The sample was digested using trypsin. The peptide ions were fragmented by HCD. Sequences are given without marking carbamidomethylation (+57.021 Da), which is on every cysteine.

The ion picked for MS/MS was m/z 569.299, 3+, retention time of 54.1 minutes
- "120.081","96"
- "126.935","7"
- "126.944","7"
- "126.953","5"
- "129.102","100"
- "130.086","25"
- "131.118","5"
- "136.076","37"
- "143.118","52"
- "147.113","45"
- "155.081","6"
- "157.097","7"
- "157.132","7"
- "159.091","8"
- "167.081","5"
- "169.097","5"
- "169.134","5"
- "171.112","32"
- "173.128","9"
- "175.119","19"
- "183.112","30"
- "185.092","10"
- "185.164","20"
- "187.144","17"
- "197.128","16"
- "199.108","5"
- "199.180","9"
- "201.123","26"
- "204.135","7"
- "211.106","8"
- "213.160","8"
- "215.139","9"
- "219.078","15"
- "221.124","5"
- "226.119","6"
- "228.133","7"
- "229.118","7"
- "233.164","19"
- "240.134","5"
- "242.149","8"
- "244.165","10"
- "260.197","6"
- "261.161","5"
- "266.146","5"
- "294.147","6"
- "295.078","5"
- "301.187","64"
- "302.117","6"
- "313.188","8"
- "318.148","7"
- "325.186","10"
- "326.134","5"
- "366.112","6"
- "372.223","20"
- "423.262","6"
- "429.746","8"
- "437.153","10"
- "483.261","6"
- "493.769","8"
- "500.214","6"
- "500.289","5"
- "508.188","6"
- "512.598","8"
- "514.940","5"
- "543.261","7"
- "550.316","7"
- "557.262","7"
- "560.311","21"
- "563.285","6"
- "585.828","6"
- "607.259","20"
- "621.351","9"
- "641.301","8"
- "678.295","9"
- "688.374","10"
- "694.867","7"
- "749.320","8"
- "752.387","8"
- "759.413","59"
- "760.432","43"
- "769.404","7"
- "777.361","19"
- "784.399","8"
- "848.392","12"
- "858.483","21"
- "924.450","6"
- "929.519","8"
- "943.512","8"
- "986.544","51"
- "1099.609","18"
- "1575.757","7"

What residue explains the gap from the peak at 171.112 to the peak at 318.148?
The separation is 147.036, consistent with methionine (M) with oxidation at residue mass 147.035.

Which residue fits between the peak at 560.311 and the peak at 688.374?
Delta = 128.063; match: glutamine (Q) (residue mass 128.059).

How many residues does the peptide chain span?
16 residues in total.

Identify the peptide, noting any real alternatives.
1. VAM[Oxidation]M[Oxidation]AALGAVAQHYIK: 99%

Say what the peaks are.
[(147.11, "y1"), (260.20, "y2"), (423.26, "y3"), (560.31, "y4"), (688.37, "y5"), (759.41, "y6"), (858.48, "y7"), (429.75, "y7 2+"), (929.52, "y8"), (986.54, "y9"), (493.77, "y9 2+"), (1099.61, "y10"), (550.32, "y10 2+"), (585.83, "y11 2+"), (621.35, "y12 2+"), (694.87, "y13 2+"), (512.60, "y14 3+"), (171.11, "b2"), (318.15, "b3"), (607.26, "b6"), (777.36, "b8"), (848.39, "b9"), (129.10, "y1-H2O"), (130.09, "y1-NH3"), (543.26, "b6-CH4SO"), (784.40, "b9-CH4SO"), (143.12, "a2"), (563.29, "precursor-H2O 3+"), (228.13, "internal GAV"), (242.15, "internal ALG"), (313.19, "internal AALG"), (366.11, "internal AM[Oxidation]M[Oxidation]"), (437.15, "internal AM[Oxidation]M[Oxidation]A"), (136.08, "Imm-Y")]